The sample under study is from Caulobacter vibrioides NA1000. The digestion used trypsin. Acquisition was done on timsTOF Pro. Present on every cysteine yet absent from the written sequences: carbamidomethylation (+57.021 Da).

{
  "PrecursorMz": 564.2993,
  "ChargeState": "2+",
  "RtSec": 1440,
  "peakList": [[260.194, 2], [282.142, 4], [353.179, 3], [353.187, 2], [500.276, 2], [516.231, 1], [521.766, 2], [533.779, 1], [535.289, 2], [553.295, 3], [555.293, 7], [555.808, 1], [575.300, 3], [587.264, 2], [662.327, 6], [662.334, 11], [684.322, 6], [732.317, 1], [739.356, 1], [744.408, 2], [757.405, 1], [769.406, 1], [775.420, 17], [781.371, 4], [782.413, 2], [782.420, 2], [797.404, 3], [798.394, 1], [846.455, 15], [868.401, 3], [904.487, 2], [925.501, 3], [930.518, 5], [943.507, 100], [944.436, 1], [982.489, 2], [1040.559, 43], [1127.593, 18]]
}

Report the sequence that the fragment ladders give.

The precursor m/z of 564.2993 at charge 2+ translates to a neutral mass of 1126.584 Da.

The y-ion series, read from the C-terminus, with a start of 19.018 (water plus a proton):
y2 260.194: +241.176 = a gap that could be K + L/I
y? 575.300: +315.106 = a gap that could be E + W
y? 662.334: +87.034 = S
y? 775.420: +113.086 = L/I
y? 846.455: +71.035 = A
y? 943.507: +97.052 = P
y? 1040.559: +97.052 = P
From the end of the y ladder to the whole peptide (MH+): 87.03 = S

b series | from N-terminus | start H+ (1.007):
b? 282.142: +281.135 = a stretch of undetermined residues
b? 353.179: +71.037 = A
b? 553.295: +200.116 = a gap that could be L/I + S, or T + V
b? 739.356: +186.061 = a gap that could be W, or A + D, or E + G
b? 868.401: +129.045 = E
Delta mass, final b ion to full peptide (MH+ minus water): 241.18 = a gap that could be K + L/I

So far the sequence reads SPPALS{186.061}E{241.176}, with masses in place of the unread parts. L is written for L/I.

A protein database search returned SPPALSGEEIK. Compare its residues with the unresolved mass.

The gap of 186.061 is GE, calculated 186.064.
The gap of 241.176 is IK, calculated 241.179.
Calculated mass 1126.587 Da; observed 1126.584 Da.

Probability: 99%
Fragment ions: 260.194 = y2, 575.300 = y5, 662.334 = y6, 775.420 = y7, 846.455 = y8, 943.507 = y9, 1040.559 = y10, 282.142 = b3, 353.179 = b4, 553.295 = b6, 739.356 = b8, 868.401 = b9, 500.276 = y4-H2O, 757.405 = y7-H2O, 925.501 = y9-H2O, 535.289 = b6-H2O, 555.293 = precursor-H2O^2+, 1127.593 = precursor